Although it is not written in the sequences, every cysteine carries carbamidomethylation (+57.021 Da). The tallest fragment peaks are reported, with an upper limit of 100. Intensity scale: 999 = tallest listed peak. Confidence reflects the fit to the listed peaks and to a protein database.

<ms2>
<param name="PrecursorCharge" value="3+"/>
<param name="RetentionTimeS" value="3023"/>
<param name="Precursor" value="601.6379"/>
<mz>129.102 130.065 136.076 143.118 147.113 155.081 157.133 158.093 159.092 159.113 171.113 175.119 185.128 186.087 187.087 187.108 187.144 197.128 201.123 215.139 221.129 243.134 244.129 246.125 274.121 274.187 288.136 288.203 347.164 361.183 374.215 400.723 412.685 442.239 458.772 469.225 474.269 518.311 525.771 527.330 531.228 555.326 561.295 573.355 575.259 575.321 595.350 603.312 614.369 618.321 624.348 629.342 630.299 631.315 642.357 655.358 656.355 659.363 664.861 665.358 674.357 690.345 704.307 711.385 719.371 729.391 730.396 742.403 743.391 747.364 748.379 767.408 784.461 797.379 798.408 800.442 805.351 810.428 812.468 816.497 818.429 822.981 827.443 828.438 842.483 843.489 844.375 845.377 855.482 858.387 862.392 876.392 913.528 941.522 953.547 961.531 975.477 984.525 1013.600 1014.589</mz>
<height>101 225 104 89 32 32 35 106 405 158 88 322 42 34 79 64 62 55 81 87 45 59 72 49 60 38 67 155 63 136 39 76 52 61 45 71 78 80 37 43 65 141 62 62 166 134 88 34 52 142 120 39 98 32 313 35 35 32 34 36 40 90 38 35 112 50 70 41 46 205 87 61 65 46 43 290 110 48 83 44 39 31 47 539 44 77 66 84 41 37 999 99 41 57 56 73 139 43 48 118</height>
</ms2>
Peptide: GREVLSWLDGDTIGER (99%)
Monoisotopic mass: 1801.8959 Da
Precursor mass error: -2.2 ppm
Share of listed intensity explained: 51%
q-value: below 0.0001
Protein's organism: Frankia alni
Neutral mass: 1801.892 Da
Order not fixed by the main ion series: G1-V4, G14-E15
Peak assignments:
int(IG-CO): 143.118
y1-NH3: 158.093
immonium W: 159.092
int(IG): 171.113
y1: 175.119
int(TI-CO): 187.144
int(TI-H2O): 197.128
int(LS): 201.123
int(TI): 215.139
int(SW-CO): 246.125
int(SW): 274.121
y3: 361.183
b4: 442.239
y4: 474.269
a5: 527.330
b5: 555.326
y5: 575.321
b6-H2O: 624.348
b6: 642.357
y6: 690.345
y7: 747.364
a7: 800.442
b7-H2O: 810.428
b7: 828.438
y8-H2O: 844.375
y8: 862.392
a8: 913.528
b8: 941.522
y9: 975.477

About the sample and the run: Source organism: Frankia alni ACN14a. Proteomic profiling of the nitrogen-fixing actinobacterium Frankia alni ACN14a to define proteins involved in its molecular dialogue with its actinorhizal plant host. Digestion enzyme: trypsin. Data were collected on Q Exactive.